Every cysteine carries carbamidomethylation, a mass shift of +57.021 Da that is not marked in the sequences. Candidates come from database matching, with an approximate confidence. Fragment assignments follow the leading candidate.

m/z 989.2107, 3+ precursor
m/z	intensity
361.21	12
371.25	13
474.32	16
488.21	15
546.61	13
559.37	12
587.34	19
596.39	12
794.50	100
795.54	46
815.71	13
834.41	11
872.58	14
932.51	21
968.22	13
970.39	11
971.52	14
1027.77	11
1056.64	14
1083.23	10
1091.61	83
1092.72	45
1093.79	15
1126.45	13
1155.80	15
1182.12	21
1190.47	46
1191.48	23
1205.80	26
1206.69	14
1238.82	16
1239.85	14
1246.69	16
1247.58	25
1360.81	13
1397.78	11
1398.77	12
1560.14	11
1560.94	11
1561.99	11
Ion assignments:
- 361.21: b3
- 371.25: y3
- 474.32: b4
- 546.61: y10 2+
- 559.37: a5
- 587.34: b5
- 596.39: y5
- 794.50: y7
- 795.54: y7 iso1
- 815.71: b14-H2O 2+
- 1056.64: b9
- 1091.61: y10
- 1092.72: y10 iso1
- 1126.45: y20 2+ or b20-H2O 2+
- 1155.80: b10
- 1190.47: y21 2+
- 1205.80: y11
- 1206.69: y11 iso1
- 1246.69: y22 2+
- 1397.78: b12
- 1398.77: b12 iso1
Best match: (carb)-AVFLLQNNLVELYSLNPSLPTPQPVR
Reliability: good
Other candidates: none close
Elemental formula: C136H217N35O39
Calculated monoisotopic mass: 2964.6073 Da
Intensity explained: 66%
Observed mass: 2964.610 Da
Order not fixed by the main ion series: A1-F3, Q6-L9, E11-L12, Y13-L15, P17-L19, P20-T21, P22-Q23, P24-R26

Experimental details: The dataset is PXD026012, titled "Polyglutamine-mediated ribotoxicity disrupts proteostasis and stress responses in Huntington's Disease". Organisms in this study: Homo sapiens and Mus musculus. Polysome or detergent-resistant aggregate proteins precipitated with methanol-chloroform, reduced, alkylated and trypsin digested in urea. Peptides were separated by nanoLC on a C18 EASY-Spray column and analysed by data-dependent MS/MS on a Q Exactive Plus or Orbitrap Elite. Recorded for this sample: method: CID, ion trap MS/MS peak list (MaxQuant). The protease used was trypsin. Expect fragment mass errors of up to 0.5 m/z.